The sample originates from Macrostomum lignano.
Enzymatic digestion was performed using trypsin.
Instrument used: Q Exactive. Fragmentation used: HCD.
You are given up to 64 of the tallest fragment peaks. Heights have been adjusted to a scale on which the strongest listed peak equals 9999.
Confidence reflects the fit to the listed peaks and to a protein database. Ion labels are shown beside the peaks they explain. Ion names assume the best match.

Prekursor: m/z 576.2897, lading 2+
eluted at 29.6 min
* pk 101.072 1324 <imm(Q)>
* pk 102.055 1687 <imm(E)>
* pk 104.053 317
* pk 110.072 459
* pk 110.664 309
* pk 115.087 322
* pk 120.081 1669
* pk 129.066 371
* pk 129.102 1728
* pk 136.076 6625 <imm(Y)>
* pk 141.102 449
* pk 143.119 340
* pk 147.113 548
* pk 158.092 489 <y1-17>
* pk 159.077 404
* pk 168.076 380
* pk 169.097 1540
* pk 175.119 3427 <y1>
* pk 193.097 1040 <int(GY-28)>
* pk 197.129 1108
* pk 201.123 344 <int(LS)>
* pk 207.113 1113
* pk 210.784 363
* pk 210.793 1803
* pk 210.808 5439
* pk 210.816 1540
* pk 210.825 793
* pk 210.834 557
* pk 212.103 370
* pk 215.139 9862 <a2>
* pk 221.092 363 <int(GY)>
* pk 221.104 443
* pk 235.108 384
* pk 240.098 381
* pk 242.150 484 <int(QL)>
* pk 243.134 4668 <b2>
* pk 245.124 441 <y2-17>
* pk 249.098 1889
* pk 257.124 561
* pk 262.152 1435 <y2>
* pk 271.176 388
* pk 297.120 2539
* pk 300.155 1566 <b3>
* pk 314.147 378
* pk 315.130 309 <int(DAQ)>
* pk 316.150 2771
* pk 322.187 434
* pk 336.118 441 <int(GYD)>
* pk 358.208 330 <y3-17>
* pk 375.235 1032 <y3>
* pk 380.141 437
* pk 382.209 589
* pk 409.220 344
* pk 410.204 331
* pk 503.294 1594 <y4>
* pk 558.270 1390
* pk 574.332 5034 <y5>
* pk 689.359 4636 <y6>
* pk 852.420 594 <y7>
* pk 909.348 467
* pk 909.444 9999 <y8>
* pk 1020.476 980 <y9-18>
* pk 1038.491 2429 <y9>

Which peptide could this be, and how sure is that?
LEGYDAQLSR 99%

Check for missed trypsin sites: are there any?
Zero missed sites.

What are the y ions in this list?
y1, y2, y3, y4, y5, y6, y7, y8 and y9.

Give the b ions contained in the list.
b2 and b3.

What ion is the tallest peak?
At m/z 909.444: y8, corresponding to the last 8 residues (GYDAQLSR), charge 1+.